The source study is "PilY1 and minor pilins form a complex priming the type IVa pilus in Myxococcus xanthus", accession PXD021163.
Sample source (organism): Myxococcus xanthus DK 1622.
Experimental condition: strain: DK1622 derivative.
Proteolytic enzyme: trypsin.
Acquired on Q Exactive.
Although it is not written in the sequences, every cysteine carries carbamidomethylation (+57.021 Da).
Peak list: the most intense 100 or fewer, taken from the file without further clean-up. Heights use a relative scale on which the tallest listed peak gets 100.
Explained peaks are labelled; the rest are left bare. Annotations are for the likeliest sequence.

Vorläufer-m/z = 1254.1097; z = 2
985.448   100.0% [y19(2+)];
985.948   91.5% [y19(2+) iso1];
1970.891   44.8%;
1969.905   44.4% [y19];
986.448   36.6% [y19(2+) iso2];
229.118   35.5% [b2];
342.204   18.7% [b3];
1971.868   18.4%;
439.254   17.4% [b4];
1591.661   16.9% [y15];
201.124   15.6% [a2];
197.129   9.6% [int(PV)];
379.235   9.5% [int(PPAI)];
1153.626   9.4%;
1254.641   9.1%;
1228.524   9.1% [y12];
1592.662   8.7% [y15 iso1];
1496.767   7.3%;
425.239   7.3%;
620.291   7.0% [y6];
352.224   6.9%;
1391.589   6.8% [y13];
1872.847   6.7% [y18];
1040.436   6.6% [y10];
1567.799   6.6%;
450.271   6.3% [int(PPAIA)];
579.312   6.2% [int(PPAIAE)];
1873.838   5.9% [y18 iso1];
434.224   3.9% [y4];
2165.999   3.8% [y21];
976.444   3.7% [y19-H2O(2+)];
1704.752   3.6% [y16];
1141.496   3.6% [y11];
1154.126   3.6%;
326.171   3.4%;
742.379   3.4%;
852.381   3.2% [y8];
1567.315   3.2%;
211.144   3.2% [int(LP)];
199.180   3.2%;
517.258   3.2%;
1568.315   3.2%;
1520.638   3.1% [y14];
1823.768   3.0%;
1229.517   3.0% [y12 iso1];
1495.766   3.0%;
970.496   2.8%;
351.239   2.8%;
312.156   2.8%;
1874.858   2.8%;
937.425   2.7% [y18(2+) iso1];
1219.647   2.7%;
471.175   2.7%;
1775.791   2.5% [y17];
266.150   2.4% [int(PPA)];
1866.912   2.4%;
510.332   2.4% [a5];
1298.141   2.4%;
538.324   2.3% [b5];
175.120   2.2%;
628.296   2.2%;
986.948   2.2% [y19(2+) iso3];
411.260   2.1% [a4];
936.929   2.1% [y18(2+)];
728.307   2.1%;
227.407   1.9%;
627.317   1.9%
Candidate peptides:
#1 DLLPVPPAIAEYSTGMTMGESAEK (confidence 0.99)
Modified residues: none
Cleavages seen: 16 of 23
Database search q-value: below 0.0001
Protein: Fatty oxidation complex, beta subunit (MXAN_5372, Q1D1F1)
Position in protein: 164-187
Organism: Myxococcus xanthus